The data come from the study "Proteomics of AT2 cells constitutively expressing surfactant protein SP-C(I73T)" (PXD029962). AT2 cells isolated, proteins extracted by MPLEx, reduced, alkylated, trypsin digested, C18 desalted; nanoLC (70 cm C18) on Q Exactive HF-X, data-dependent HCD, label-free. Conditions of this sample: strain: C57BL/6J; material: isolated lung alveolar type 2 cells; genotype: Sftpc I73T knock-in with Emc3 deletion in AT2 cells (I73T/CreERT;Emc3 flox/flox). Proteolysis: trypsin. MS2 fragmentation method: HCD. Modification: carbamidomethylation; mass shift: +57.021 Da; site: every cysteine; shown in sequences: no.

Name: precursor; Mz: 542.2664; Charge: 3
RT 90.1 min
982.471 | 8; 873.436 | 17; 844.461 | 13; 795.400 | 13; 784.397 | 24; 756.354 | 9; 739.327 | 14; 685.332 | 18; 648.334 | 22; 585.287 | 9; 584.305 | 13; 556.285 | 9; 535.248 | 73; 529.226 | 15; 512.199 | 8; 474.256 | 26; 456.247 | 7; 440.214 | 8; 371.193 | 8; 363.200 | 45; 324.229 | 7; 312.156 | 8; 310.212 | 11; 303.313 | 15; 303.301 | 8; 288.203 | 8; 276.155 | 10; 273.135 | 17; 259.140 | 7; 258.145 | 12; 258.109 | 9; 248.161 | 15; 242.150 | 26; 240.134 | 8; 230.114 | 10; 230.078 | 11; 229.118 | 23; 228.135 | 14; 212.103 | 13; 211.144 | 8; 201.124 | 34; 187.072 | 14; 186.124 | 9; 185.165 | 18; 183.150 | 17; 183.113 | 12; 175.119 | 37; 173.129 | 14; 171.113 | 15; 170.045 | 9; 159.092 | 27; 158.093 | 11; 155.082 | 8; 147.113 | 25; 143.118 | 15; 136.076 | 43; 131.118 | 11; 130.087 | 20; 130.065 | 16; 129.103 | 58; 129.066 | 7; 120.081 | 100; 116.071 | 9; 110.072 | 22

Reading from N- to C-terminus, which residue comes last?
Arginine, R.

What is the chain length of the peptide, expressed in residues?
A total of 15 residues.

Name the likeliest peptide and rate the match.
LDSTQVGEFLGDSTR (prob. 99%)

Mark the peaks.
{"175.119": "y1", "363.200": "y3", "535.248": "y5", "648.334": "y6", "795.400": "y7", "756.354": "y14++", "229.118": "b2", "158.093": "y1-NH3", "259.140": "y2-NH3", "201.124": "a2", "120.081": "immonium F"}

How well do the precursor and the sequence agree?
Error in ppm: +2.1 (calculated m/z 542.2653).

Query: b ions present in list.
b2.

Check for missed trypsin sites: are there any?
None present.